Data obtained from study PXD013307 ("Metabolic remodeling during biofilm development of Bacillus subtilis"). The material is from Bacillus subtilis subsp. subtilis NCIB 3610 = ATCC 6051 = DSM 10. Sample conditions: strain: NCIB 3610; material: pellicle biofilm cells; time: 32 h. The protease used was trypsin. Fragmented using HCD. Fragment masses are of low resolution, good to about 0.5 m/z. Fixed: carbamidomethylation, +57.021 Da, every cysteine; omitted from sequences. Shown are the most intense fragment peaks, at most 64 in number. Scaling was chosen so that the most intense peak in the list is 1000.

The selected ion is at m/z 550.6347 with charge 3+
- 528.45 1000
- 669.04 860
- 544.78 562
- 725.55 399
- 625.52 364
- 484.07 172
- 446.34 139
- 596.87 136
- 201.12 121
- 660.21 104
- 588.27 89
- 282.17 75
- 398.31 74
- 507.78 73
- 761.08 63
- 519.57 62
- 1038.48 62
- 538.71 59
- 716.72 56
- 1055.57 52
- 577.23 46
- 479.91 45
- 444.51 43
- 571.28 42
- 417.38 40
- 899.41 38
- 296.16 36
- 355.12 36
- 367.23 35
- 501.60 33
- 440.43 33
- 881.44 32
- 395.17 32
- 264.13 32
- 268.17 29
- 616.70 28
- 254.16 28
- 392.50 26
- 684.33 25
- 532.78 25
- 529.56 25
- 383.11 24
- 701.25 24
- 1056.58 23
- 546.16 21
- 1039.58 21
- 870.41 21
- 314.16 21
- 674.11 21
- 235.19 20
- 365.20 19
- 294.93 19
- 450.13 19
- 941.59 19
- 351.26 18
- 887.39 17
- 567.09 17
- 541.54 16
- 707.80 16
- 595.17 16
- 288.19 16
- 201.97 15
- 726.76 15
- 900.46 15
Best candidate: EALSGHPAWLSGLRR
Estimated confidence: secure
Modifications: none; Chemical formula: C73H116N24O20; Calculated mass: 1648.8798 Da; Precursor error: +1.5 ppm; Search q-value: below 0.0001; Organism: Bacillus subtilis; Stretches of unproven order: A8-L10, S11-R15
Peak assignments: 588.27 [y(5)+], 479.91 [y(8)++], 1055.57 [y(9)+], 528.45 [y(9)++], 596.87 [y(10)++], 625.52 [y(11)++], 669.04 [y(12)++], 446.34 [y(12)+++], 725.55 [y(13)++], 484.07 [y(13)+++], 761.08 [y(14)++], 201.12 [b(2)+], 296.16 [b(3)-H2O+], 383.11 [b(4)-H2O+], 577.23 [b(6)-H2O+], 660.21 [b(13)++ or y(12)-H2O++], 544.78 [parent-H2O+++], 1056.58 [y(9)+ 13C]